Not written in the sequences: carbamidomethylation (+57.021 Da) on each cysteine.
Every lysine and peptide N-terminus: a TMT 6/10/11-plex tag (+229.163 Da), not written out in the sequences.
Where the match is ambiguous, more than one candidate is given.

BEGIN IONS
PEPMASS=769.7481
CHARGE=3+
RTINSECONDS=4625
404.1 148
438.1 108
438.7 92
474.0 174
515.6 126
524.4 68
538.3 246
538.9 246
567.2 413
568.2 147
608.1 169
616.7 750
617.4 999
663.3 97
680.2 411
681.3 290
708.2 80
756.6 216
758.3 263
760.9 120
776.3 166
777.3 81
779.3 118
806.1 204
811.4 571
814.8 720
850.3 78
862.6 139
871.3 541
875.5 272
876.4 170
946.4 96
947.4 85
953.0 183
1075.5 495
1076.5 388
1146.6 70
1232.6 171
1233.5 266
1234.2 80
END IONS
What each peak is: y3 at 404.1, b8++ at 524.4, y9++ at 538.3, y4 at 567.2, y4 13C at 568.2, b10++ at 616.7, b4 at 663.3, y5 at 680.2, y13-NH3++ or y13-H2O++ at 708.2, b5-H2O or y14-NH3++ at 758.3, b5 at 776.3, b5 13C at 777.3, y6 at 779.3, b14++ at 814.8, y7 at 850.3, b15++ at 871.3, b6 at 875.5, b6 13C at 876.4, b7 at 946.4, b16++ at 953.0, y9 at 1075.5, y9 13C at 1076.5, y10 at 1146.6, b10 at 1232.6
ID: TNAFLVATNAPQAVLYNDR, probability 0.99
Mods: only the fixed ones; Elemental formula: C100[13C]4H164N27[15N]O31; Backbone bonds with an ion: 12 of 18; Measured neutral mass: 2306.222 Da

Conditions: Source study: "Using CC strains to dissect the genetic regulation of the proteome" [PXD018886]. Taxon: Mus musculus. The sample: material: liver; strain: Collaborative Cross inbred strains (mixed); mixed: 10 Collaborative Cross mice of both sexes plus pooled reference channel. Protease: trypsin. Setup: Orbitrap Fusion Lumos, CID. Fragment m/z values are accurate only to about 0.5.